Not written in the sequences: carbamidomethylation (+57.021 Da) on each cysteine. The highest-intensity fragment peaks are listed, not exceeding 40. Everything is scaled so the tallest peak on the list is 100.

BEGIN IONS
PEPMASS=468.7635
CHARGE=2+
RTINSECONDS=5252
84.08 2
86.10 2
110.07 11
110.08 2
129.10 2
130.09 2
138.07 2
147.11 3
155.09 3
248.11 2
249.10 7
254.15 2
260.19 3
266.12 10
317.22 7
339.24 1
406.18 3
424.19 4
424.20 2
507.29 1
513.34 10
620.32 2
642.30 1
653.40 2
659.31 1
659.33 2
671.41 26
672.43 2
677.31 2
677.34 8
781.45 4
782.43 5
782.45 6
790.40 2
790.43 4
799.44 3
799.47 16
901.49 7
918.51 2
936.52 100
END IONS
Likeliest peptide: HQGTPVGLK [99%]
Calculated mass: 935.5189 Da; Matched intensity: 86%; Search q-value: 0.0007; Protein match: Large ribosomal subunit protein bL25 (rplY, P56078); Residues whose order the peaks leave open: G3-T4, P5-V6
Identified fragments: 84.08 imm K-17; 86.10 imm L/I; 110.07 imm H; 129.10 y(1)-18; 130.09 y(1)-17; 147.11 y(1); 248.11 b(2)-18; 249.10 b(2)-17; 254.15 internal PVG; 260.19 y(2); 266.12 b(2); 317.22 y(3); 406.18 b(4)-18; 424.19 b(4); 513.34 y(5); 620.32 b(6); 653.40 y(7)-18; 659.33 b(7)-18; 671.41 y(7); 677.34 b(7); 781.45 y(8)-18; 782.43 y(8)-17; 790.43 b(8); 799.47 y(8); 936.52 prec

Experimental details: Sample conditions: organism: Helicobacter pylori. Peptides were generated by digestion with trypsin.